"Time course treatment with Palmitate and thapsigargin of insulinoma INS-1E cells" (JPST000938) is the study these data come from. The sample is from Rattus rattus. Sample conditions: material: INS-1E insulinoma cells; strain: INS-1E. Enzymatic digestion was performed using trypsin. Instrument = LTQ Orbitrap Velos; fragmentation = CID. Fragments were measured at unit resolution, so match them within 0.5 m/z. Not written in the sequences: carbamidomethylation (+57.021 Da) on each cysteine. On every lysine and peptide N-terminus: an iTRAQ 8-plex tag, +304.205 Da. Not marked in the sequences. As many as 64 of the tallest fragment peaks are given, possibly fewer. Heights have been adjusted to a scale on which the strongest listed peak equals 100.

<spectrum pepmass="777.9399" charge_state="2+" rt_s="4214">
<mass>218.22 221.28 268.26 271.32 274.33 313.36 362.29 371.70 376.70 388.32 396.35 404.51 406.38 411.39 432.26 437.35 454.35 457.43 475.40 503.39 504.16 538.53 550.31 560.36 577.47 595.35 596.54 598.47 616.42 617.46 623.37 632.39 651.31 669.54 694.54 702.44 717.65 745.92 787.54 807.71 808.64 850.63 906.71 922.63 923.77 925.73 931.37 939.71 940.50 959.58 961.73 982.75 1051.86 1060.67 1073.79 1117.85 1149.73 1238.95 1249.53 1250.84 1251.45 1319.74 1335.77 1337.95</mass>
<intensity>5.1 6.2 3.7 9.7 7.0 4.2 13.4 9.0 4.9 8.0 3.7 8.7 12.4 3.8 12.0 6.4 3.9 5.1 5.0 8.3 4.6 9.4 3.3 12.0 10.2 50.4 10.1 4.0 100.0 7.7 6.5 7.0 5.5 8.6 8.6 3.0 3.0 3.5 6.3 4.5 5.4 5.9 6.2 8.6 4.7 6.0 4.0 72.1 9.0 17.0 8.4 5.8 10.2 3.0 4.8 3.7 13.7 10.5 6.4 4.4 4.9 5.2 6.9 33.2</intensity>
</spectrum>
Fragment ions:
m/z 218.22: y2
m/z 406.38: b1
m/z 432.26: y4
m/z 475.40: a2
m/z 503.39: y5 or b2
m/z 616.42: y6 or b3
m/z 922.63: y9-17 or b6-17
m/z 939.71: y9 or b6
m/z 1149.73: y11
m/z 1238.95: b9
m/z 1319.74: b10-18
m/z 1337.95: b10
Peptide candidates:
1. TPLPPELADVQA, 95%
Chemical formula: C63[13C]7H115N16[15N]O22
Monoisotopic mass: 1553.8608 Da
Mass error: +2.9 ppm
Intensity explained: 43%
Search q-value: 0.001
Protein: Zinc finger protein 706 (Zfp706, A6HR39)
Measured neutral mass: 1553.865 Da
Residues whose order the peaks leave open: P2-A8, Q11-A12